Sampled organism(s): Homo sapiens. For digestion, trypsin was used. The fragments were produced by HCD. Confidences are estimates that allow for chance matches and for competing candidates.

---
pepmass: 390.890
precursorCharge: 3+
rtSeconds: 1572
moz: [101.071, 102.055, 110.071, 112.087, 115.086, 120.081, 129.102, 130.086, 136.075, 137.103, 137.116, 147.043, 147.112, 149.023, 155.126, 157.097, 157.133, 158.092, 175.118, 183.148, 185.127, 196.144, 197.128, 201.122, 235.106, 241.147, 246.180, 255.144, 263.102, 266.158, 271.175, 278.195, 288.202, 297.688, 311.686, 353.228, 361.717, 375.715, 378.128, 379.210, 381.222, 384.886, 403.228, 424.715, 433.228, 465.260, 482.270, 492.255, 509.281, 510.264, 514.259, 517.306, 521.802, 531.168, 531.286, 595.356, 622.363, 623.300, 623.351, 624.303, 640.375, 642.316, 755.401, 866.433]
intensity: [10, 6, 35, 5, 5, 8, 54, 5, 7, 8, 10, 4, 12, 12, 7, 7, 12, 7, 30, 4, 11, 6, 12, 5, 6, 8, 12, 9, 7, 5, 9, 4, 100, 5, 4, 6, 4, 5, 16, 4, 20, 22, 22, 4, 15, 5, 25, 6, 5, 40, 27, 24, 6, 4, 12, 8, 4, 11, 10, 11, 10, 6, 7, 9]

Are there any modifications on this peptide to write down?
None.

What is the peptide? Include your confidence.
QLRELQDLR
Match confidence: 0.99

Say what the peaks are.
175.12 -> y1, 288.20 -> y2, 403.23 -> y3, 531.29 -> y4, 465.26 -> y7(2+), 521.80 -> y8(2+), 640.38 -> b5, 158.09 -> y1-NH3, 271.18 -> y2-NH3, 514.26 -> y4-NH3, 755.40 -> y6-H2O, 381.22 -> b3-NH3, 509.28 -> b4-H2O, 510.26 -> b4-NH3, 255.14 -> b4-H2O(2+), 622.36 -> b5-H2O, 623.35 -> b5-NH3, 311.69 -> b5-H2O(2+), 375.72 -> b6-H2O(2+), 866.43 -> b7-NH3, 433.23 -> b7-H2O(2+), 101.07 -> a1, 384.89 -> prec-H2O(3+), 102.06 -> immonium E, 112.09 -> immonium R-NH3

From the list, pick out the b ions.
b5.

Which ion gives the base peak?
The signal at m/z 288.202 is annotated y2: the last 2 residues (LR), charge 1+.

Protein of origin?
Gamma-tubulin complex component 4 (TUBGCP4, Q9UGJ1), residues 234 to 242.